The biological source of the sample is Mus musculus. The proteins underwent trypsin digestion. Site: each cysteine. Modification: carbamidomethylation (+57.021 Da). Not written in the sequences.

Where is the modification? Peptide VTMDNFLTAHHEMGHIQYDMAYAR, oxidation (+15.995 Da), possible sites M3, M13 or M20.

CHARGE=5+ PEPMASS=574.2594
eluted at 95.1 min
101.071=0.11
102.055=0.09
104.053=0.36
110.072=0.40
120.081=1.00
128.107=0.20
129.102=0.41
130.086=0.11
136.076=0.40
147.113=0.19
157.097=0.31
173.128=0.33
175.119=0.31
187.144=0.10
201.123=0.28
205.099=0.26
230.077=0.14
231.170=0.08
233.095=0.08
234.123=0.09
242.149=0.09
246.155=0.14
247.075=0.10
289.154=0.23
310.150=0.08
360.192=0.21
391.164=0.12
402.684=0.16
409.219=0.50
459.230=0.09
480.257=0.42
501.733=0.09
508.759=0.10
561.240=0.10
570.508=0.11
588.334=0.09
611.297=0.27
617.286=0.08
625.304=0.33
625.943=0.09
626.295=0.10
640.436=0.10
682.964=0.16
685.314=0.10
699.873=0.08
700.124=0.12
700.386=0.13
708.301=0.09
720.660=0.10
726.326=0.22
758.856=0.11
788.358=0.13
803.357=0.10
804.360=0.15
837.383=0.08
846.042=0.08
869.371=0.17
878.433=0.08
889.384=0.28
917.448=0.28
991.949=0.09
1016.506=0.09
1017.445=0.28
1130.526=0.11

The modified residue is M13: VTMDNFLTAHHEM(ox)GHIQYDMAYAR. When tested against y5 at 611.297, y7 at 889.384 and y8 at 1017.445, the placement at M13 holds and the placement at M20 does not. For b5 at 561.240, y17+++ at 682.964 and y18+++ at 720.660, M13 gives a match and placement on M3 gives none.

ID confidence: 90%
Other possibilities: VTM(ox)DNFLTAHHEMGHIQYDMAYAR (confidence 5%)
Annotation (best match):
mz,ion
101.07,Imm-Q
102.06,Imm-E
104.05,Imm-M
110.07,Imm-H
120.08,Imm-F
136.08,Imm-Y
173.13,a2
175.12,y1
201.12,b2
205.10,internal TM-CO
230.08,internal DN
233.10,internal TM
242.15,internal IQ
246.16,y2
247.08,internal MD
310.15,internal TAH
409.22,y3
480.26,y4
561.24,b5
611.30,y5
682.96,y17+++
708.30,b6
720.66,y18+++
726.33,y6
804.36,b7-NH3
846.04,y21+++
869.37,b15++
889.38,y7
1017.45,y8
1130.53,b10